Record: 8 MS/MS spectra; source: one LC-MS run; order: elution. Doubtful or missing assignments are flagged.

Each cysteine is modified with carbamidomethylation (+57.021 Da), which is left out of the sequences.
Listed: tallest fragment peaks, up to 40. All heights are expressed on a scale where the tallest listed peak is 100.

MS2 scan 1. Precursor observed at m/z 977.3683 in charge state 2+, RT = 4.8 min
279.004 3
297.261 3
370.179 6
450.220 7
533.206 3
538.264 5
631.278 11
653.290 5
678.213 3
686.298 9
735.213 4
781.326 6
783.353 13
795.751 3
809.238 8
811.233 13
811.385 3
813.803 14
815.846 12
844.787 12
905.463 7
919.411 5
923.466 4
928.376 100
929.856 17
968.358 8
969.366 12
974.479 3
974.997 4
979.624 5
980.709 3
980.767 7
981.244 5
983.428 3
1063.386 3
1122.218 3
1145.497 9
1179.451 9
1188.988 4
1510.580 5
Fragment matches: -
Putative IDs: no peptide assigned

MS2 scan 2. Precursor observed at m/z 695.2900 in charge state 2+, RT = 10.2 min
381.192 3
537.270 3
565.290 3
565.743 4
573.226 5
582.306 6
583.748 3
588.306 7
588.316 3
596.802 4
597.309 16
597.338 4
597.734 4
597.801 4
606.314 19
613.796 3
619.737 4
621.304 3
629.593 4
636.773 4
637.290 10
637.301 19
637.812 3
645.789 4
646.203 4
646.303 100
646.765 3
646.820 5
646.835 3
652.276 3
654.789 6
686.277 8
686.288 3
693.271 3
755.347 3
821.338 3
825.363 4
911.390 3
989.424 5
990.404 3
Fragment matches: 755.347 = y7, 381.192 = b3 +SHR, 821.338 = b7, 825.363 = y8-NH3, 911.390 = y9-H3PO4, 989.424 = b9-H3PO4, 646.303 = prec-H3PO4++, 686.277 = prec-H2O++
Putative IDs:
1. SHRS[Phospho]SVSS[Phospho]VGAR - 0.35
2. SHRSS[Phospho]VSS[Phospho]VGAR - 0.25
3. SHRS[Phospho]SVS[Phospho]SVGAR - 0.10
4. SHRSS[Phospho]VS[Phospho]SVGAR - 0.05
Same sequence; the site is what is uncertain.

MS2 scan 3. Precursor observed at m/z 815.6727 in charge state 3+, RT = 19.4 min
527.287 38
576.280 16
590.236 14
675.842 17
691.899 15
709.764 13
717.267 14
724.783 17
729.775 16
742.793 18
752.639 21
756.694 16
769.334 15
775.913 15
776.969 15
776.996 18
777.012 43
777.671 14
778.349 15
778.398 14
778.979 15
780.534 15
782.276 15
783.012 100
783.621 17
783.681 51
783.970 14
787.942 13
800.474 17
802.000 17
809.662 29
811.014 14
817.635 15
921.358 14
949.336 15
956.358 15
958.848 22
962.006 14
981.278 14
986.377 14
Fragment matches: 527.287 = y10++, 958.848 = b17++, 783.012 = prec-H3PO4+++, 809.662 = prec-H2O+++
Putative IDs:
1. HT[Phospho]SCSSAGNDS[Phospho]KPVQEAPSVAR - 0.05
2. HTSCS[Phospho]SAGNDS[Phospho]KPVQEAPSVAR - 0.05
3. HTS[Phospho]CSSAGNDS[Phospho]KPVQEAPSVAR - 0.05
4. HTSCSS[Phospho]AGNDS[Phospho]KPVQEAPSVAR - 0.05
Same sequence; the site is what is uncertain.

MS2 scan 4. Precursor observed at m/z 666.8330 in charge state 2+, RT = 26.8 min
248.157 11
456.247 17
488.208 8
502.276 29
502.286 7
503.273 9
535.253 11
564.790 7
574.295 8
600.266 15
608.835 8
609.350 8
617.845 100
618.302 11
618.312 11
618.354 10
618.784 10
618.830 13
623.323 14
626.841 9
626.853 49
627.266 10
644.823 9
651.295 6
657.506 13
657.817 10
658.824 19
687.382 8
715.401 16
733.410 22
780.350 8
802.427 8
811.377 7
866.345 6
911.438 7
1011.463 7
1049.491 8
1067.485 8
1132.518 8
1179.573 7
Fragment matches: 248.157 = y2 +TK, 733.410 = y7, 600.266 = b4, 911.438 = b7 +PTL, 618.354 = y6-H2O, 715.401 = y7-H2O, 802.427 = y8-H3PO4, 502.276 = b4-H3PO4, 780.350 = b6-H2O, 1067.485 = b9-H2O, 617.845 = prec-H3PO4++, 657.817 = prec-H2O++
Putative IDs:
1. YRLS[Phospho]PTLSSTK - 0.90
Matched intensity: 44% | Backbone bonds with an ion: 3 of 10 | Order taken from the database: Y1-S4, P5-L7, T10-K11

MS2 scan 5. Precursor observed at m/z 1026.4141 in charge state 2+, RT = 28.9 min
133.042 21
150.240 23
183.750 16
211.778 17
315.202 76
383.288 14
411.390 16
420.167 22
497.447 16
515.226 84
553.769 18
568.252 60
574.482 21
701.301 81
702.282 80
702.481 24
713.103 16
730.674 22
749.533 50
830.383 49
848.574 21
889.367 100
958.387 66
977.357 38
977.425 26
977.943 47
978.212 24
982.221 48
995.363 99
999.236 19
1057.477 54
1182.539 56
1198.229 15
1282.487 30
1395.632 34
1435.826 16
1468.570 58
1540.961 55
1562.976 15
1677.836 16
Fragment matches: 315.202 = y3 +PAK, 995.363 = y9, 515.226 = b4, 701.301 = b6 +AD, 958.387 = b9 +AAD, 1057.477 = b10 +V, 977.357 = y9-H2O, 1182.539 = y12-H3PO4, 568.252 = b5-H2O, 977.425 = prec-H3PO4++
Putative IDs:
1. AEQWADAADVS[Phospho]GPDDEPAK - 0.90
Matched intensity: 41% | Backbone bonds with an ion: 5 of 18 | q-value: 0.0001 | Order taken from the database: A1-W4, A5-D6, A7-D9, S11-E16, P17-K19

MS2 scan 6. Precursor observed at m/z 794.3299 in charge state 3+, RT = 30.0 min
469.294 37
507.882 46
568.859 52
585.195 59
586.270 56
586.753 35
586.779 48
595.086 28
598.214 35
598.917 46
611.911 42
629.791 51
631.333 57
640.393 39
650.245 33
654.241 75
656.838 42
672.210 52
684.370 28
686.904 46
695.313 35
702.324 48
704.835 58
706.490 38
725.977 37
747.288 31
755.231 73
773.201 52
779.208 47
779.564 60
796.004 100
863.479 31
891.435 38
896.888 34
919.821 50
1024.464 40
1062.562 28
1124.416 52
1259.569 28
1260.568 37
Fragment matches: 631.333 = y6, 586.270 = y10++, 654.241 = b12++
Putative IDs:
1. RSSPDDGNDVS[Phospho]PY[Phospho]SLSPVSNK - 0.10
2. RSSPDDGNDVS[Phospho]PYS[Phospho]LSPVSNK - 0.10
3. RSS[Phospho]PDDGNDVSPY[Phospho]SLSPVSNK - 0.10
4. RSS[Phospho]PDDGNDVSPYS[Phospho]LSPVSNK - 0.05
Same sequence; the site is what is uncertain.

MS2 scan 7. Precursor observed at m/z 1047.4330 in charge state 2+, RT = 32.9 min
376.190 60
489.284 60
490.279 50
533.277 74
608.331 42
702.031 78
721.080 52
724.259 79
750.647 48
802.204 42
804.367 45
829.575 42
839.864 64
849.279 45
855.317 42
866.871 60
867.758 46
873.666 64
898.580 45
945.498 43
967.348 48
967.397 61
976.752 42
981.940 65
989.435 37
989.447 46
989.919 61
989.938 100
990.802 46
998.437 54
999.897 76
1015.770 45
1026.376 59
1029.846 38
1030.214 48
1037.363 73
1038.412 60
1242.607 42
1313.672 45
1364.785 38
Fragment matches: 376.190 = y4, 489.284 = y5 +L, 967.348 = b8, 1037.363 = b9-NH3, 998.437 = prec-H3PO4++, 1038.412 = prec-H2O++
Putative IDs:
1. SECQDM[Oxidation]SLSS[Phospho]PTSVLGGSR - 0.40
2. SECQDM[Oxidation]SLS[Phospho]SPTSVLGGSR - 0.15
Same sequence; the site is what is uncertain.

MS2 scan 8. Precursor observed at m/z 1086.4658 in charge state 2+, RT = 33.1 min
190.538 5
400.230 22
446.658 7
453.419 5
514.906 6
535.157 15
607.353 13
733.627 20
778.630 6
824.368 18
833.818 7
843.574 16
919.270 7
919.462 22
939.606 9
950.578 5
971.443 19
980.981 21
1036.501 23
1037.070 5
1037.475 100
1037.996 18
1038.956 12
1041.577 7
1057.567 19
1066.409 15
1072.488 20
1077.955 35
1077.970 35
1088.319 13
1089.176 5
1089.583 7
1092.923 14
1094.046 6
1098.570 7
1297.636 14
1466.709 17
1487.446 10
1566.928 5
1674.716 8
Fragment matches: 400.230 = y3 +PQR, 824.368 = y7, 971.443 = y8 +F, 919.462 = b9, 1674.716 = b16-H3PO4, 1037.475 = prec-H3PO4++, 1077.955 = prec-NH3++
Putative IDs:
1. GGLNTPLHES[Phospho]DFSGVT[Phospho]PQR - 0.55

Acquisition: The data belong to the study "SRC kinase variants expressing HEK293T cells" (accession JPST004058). Sample source (organism): Homo sapiens. Experimental condition: strain: HEK293T; material: cell lysate; extract: TiO2 phosphopeptide enrichment. Enzyme used for proteolysis: trypsin.